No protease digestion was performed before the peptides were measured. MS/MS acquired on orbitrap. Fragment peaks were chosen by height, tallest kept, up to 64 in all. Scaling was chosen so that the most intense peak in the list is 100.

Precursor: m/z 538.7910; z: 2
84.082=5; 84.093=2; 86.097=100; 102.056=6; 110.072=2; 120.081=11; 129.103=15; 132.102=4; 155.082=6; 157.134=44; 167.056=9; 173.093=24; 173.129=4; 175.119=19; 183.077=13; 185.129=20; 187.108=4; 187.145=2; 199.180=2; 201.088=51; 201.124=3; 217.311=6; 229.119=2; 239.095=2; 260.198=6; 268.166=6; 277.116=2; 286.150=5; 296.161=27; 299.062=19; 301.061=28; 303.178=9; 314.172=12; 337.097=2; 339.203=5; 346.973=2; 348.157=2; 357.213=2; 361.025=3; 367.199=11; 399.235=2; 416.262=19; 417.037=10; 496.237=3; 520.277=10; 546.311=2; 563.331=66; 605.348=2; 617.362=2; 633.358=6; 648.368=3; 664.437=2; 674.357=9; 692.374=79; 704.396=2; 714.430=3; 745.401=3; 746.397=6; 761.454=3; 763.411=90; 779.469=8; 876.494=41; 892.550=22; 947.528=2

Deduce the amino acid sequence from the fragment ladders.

The neutral mass of the precursor (m/z 538.7910, 2+) is 1075.567 Da.

y series, C-terminal end first, starting from the mass of water plus a proton (19.018):
y1 175.119: +156.101 = R
y2 303.178: +128.059 = Q
y3 416.262: +113.084 = L/I
y4 563.331: +147.069 = F
y5 692.374: +129.043 = E
y6 763.411: +71.037 = A
y7 876.494: +113.083 = L/I
y8 947.528: +71.034 = A
Taking the last y ion from MH+ leaves 129.05 = E

b ladder, starting at 1.007 for a proton, read from the N-terminus:
b2 201.088: +200.081 = a gap (could be A + E, or C + P, in either order)
b3 314.172: +113.084 = L/I

Spectrum assigned to EALAEFLQR (calc. 1075.566 Da). The steps do not tell L from I, so the letters chosen there are not shown by the ladders.

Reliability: confident, 99%
Fragment annotation: {"86.097": "imm(L/I)", "102.056": "a1", "120.081": "imm(F)", "157.134": "internal AL-CO", "173.093": "a2", "175.119": "y1", "183.077": "b2-H2O", "185.129": "internal AL", "201.088": "b2", "286.150": "y2-NH3", "296.161": "b3-H2O", "303.178": "y2", "314.172": "b3", "348.157": "internal AEF", "367.199": "b4-H2O", "399.235": "y3-NH3", "416.262": "y3", "496.237": "b5-H2O", "563.331": "y4", "674.357": "y5-H2O", "692.374": "y5", "745.401": "y6-H2O", "763.411": "y6", "876.494": "y7", "947.528": "y8"}